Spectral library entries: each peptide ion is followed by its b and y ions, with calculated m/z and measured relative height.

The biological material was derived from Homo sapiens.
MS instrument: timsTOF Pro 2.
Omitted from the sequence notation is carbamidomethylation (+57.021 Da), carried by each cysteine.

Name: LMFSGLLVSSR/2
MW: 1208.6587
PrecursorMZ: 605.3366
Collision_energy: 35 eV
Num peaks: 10
262.151 117 y2
349.183 138 y3
448.251 74 y4
561.336 158 y5
649.338 167 b6
674.420 22 y6
731.441 449 y7
818.473 678 y8
965.541 999 y9
1096.582 16 y10

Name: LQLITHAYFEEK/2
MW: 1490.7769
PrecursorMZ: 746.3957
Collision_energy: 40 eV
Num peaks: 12
242.150 828 b2
276.155 463 y2
355.234 317 b3
468.318 569 b4
715.330 707 y5
777.462 699 b7
786.367 999 y6
940.525 520 b8
1024.473 625 y8
1137.557 317 y9
1216.636 625 b10
1250.642 447 y10

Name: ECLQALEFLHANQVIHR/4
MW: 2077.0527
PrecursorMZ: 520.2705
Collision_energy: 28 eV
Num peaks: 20
312.178 914 y2
403.165 333 b3
425.262 615 y3
487.768 897 y8(2+)
524.330 401 y4
531.223 461 b4
544.310 828 y9(2+)
602.260 666 b5
617.844 649 y10(2+)
652.389 598 y5
682.365 999 y11(2+)
715.344 512 b6
738.907 982 y12(2+)
766.432 196 y6
837.469 384 y7
838.455 546 y14(2+)
844.387 529 b7
952.478 819 b16(2+)
974.528 307 y8
1087.612 418 y9

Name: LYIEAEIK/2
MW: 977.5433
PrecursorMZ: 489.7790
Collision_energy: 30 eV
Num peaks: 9
389.239 345 y3
390.239 490 b3
460.277 557 y4
519.281 618 b4
589.319 478 y5
590.318 497 b5
702.403 696 y6
719.361 442 b6
865.467 999 y7

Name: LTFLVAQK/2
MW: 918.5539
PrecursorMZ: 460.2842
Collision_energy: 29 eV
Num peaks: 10
215.139 314 b2
275.171 80 y2
346.208 294 y3
362.207 311 b3
445.277 635 y4
475.292 97 b4
558.361 618 y5
574.360 164 b5
705.429 999 y6
806.477 471 y7

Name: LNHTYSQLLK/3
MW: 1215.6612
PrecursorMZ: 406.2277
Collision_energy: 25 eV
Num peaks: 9
260.197 879 y2
501.340 623 y4
552.296 645 y9(2+)
588.372 574 y5
716.336 269 b6
751.435 545 y6
844.395 999 b7
852.483 354 y7
957.479 213 b8

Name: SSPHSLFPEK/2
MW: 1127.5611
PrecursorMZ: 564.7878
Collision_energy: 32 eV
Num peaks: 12
276.155 206 y2
373.208 617 y3
409.183 925 b4
520.277 676 y4
609.299 859 b6
633.361 632 y5
720.393 999 y6
756.367 624 b7
853.420 367 b8
857.452 389 y7
954.504 338 y8
982.463 455 b9

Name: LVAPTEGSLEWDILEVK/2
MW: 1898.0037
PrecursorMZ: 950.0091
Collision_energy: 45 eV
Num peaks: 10
601.392 695 y5
611.340 554 b6
668.361 554 b7
755.393 999 b8
902.498 782 y7
997.520 489 b10
1031.541 489 y8
1231.657 467 y10
1288.678 695 y11
1298.626 304 b12